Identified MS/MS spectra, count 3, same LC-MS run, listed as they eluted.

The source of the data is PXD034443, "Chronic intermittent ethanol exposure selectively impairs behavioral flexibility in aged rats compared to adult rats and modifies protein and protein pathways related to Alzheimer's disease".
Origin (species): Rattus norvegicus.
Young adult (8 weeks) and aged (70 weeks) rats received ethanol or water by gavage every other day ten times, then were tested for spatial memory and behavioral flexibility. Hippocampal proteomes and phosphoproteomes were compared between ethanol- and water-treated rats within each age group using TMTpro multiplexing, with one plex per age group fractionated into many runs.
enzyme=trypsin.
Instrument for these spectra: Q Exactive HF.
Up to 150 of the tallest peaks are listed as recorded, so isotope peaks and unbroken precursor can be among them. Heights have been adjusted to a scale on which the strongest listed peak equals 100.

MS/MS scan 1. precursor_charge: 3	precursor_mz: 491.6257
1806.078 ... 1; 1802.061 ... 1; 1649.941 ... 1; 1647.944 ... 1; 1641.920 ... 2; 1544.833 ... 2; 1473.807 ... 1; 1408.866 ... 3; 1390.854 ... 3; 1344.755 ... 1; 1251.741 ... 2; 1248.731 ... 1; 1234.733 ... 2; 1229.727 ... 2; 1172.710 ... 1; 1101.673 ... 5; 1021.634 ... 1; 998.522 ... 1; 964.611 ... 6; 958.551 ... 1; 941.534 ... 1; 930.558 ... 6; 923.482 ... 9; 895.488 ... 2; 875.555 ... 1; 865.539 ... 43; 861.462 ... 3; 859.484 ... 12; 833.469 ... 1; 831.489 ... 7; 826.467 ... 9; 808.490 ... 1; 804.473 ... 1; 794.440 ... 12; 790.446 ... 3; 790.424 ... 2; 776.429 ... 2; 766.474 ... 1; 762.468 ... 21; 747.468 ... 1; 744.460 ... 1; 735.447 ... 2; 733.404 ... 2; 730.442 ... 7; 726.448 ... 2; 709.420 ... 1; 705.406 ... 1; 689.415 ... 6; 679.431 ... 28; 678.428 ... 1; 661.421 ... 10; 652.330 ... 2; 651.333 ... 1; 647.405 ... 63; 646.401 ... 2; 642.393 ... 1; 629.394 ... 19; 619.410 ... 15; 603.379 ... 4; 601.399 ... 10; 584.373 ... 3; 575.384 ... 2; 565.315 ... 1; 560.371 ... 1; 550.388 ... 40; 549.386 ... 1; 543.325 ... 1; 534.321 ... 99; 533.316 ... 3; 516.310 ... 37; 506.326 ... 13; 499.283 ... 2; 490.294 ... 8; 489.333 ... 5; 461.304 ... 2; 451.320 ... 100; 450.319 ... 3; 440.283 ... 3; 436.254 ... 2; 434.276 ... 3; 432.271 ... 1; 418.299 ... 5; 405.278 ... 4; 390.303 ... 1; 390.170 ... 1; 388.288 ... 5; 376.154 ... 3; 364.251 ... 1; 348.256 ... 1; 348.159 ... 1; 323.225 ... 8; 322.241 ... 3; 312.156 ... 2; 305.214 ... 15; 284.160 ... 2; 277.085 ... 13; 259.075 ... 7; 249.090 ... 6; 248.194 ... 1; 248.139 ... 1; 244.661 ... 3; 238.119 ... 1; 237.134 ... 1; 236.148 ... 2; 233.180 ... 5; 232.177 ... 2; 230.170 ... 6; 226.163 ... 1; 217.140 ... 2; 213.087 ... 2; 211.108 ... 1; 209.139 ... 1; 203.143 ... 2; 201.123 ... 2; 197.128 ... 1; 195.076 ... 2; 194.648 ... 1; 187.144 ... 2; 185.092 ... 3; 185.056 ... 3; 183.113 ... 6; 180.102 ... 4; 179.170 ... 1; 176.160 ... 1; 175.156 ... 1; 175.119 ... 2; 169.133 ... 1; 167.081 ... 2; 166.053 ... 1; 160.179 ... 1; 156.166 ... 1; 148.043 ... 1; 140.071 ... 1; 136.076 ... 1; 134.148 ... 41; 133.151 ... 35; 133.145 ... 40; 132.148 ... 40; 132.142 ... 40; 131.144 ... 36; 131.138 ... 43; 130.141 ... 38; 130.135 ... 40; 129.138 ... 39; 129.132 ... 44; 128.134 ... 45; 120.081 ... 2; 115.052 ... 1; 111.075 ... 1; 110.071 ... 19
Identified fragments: y1 451.320, b2 534.321, b3 647.405, reporter 128.134, reporter 129.132, reporter 131.138, reporter 134.148, reporter 130.135, reporter 132.142, y2 550.388, reporter 132.148, reporter 133.145, reporter 129.138, reporter 130.141, b2-H2O 516.310, reporter 131.144, reporter 133.151, y3 679.431, y4-CH4SO 762.468, b3-H2O 629.394, a3 619.410, tag ion 305.214, int M[Oxidation]E 277.085, a2 506.326, b5-CH4SO 859.484, b4 794.440, y3-H2O 661.421, y4 826.467, b5 923.482, int M[Oxidation]E-H2O 259.075, b4-CH4SO 730.442, int M[Oxidation]E-CO 249.090, a1 405.278, int M[Oxidation]EV 376.154, a5 895.488, b4-H2O 776.429, b6-CH4SO 958.551, y1++ 226.163, int LM[Oxidation]E 390.170, y5-CH4SO 875.555
Assignment: [TMTpro]-QTLM[Oxidation]EVK[TMTpro] - secure, 99%
Calculated mass: 1471.8565 Da; Species: Rattus norvegicus

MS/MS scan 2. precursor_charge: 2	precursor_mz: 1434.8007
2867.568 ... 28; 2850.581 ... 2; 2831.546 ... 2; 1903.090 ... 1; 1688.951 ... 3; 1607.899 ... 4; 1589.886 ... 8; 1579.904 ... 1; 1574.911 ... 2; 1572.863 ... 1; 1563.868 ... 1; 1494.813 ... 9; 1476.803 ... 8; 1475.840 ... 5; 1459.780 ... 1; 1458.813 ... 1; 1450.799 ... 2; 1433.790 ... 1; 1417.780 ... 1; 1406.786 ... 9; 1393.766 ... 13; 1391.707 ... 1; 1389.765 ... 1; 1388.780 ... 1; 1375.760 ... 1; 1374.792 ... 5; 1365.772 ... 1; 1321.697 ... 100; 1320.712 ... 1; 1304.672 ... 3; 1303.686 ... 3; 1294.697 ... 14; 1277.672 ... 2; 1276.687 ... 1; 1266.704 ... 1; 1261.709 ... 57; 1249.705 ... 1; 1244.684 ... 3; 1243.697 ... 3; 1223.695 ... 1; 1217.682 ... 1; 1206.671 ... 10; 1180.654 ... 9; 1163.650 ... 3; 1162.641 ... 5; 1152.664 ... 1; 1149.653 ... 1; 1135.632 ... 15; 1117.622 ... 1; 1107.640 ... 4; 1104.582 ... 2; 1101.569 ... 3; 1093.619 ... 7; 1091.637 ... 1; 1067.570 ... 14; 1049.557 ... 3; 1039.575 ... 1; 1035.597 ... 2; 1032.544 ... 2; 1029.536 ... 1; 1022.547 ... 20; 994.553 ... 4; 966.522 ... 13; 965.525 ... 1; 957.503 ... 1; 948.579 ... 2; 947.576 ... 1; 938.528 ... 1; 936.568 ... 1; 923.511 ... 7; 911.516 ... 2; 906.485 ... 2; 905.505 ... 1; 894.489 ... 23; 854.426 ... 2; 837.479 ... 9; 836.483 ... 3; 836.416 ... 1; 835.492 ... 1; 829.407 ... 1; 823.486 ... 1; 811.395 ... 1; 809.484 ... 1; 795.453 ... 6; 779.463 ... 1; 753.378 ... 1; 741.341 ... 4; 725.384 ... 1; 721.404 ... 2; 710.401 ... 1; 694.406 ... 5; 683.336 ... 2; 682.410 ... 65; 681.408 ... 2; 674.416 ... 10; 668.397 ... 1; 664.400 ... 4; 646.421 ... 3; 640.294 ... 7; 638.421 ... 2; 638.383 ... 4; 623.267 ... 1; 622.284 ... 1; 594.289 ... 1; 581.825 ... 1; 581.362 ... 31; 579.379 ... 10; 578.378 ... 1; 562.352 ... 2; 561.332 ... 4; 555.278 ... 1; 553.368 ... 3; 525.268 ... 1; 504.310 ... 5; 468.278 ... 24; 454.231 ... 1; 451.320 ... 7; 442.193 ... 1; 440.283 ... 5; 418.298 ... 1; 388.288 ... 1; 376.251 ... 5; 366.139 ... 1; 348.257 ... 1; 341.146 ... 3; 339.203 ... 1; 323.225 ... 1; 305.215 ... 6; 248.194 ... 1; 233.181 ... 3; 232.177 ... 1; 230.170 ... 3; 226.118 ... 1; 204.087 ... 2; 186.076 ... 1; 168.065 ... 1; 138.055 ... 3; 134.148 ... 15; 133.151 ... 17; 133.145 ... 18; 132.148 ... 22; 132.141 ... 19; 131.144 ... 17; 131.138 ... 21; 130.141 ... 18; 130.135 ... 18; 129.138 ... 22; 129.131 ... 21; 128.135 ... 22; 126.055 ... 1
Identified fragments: y9 1261.709, reporter 128.135, reporter 132.148, reporter 129.138, reporter 129.131, reporter 131.138, reporter 132.141, reporter 130.135, reporter 130.141, reporter 133.145, reporter 133.151, reporter 131.144, reporter 134.148, b9 1294.697, b7 1067.570, b10 1393.766, b6 966.522, b4 674.416, y2 579.379, b8 1180.654, b5 837.479, b11 1494.813, b11-H2O 1476.803, b12-H2O 1589.886, y5 923.511, y1 451.320, y7 1093.619, y4 795.453, tag ion 305.215, b1 376.251, y11 1475.840, y3 694.406, b8-H2O 1162.641, b2 504.310, y10 1374.792, b12 1607.899, b3 561.332, a4 646.421, b8-H2O iso1 1163.650, b7-H2O 1049.557, y9-NH3 1244.684, y9-H2O 1243.697, y13 1688.951, b9-NH3 1277.672, y5-NH3 906.485, y12 1574.911, y2-NH3 562.352, a6 938.528, a1 348.257, a8 1152.664, a5 809.484, a9 1266.704, y5-H2O 905.505, b10-H2O 1375.760, a7 1039.575, a10 1365.772, b9-H2O 1276.687, int PAG 226.118, a12 1579.904, y15 1903.090, int IPAG 339.203, y11-NH3 1458.813
Assignment: [TMTpro]-AQGLYETINVTIPAGIQTDQK[TMTpro] - secure, 99%
Calculated mass: 2867.5890 Da

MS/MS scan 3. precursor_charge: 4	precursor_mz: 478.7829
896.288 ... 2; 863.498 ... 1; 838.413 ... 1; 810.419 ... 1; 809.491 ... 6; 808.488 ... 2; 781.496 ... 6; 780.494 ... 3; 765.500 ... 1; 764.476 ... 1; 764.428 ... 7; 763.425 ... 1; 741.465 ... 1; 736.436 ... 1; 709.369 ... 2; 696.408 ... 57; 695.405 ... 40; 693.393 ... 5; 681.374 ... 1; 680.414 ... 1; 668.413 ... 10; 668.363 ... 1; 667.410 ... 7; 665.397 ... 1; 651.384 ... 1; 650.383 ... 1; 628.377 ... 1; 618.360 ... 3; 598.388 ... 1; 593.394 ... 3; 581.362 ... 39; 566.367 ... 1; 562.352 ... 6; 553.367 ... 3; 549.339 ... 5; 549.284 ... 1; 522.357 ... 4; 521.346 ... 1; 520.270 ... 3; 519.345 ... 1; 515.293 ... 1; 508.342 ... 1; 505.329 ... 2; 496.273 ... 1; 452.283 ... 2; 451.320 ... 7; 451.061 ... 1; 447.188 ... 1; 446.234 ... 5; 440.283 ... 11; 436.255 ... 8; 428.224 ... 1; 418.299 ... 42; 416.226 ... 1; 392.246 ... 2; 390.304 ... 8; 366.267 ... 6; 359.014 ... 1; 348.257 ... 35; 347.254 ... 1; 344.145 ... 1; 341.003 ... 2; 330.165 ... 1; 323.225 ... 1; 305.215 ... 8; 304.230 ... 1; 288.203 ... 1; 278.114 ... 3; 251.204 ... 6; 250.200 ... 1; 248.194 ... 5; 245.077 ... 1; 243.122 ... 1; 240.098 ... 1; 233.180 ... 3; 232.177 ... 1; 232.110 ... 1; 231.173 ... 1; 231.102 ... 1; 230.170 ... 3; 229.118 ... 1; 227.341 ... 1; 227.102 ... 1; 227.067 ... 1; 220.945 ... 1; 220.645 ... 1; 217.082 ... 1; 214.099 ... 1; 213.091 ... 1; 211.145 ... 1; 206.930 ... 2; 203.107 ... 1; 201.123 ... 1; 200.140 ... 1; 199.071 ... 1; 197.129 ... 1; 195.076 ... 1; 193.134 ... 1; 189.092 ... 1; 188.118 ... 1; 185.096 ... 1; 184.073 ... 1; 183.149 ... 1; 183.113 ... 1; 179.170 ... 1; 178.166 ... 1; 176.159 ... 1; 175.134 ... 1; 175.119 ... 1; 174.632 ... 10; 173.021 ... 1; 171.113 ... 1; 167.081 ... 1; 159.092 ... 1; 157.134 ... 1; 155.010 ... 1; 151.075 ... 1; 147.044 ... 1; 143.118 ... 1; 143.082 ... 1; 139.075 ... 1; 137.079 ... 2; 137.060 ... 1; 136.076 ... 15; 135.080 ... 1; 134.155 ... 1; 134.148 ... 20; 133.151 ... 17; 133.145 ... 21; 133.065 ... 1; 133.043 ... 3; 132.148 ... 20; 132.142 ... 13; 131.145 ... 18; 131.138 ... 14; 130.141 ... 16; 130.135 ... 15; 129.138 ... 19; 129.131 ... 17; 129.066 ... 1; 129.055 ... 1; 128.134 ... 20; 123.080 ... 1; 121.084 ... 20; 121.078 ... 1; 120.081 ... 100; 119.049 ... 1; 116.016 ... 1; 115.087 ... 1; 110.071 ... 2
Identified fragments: reporter 133.145, reporter 128.134, reporter 132.148, reporter 134.148, reporter 129.138, reporter 131.145, reporter 133.151, reporter 129.131, reporter 130.141, reporter 130.135, reporter 131.138, reporter 132.142, tag ion 305.215, y1 451.320, b5 764.428, b3 562.352, b4 693.393, y2 522.357, y3 593.394, b1 392.246, b2 505.329, b6 863.498, a4 665.397, a5 736.436, reporter 134.155
Assignment: [TMTpro]-SLGMAVEDLVAAK[TMTpro] - probable, 90%
Calculated mass: 1911.0996 Da; Species: Rattus norvegicus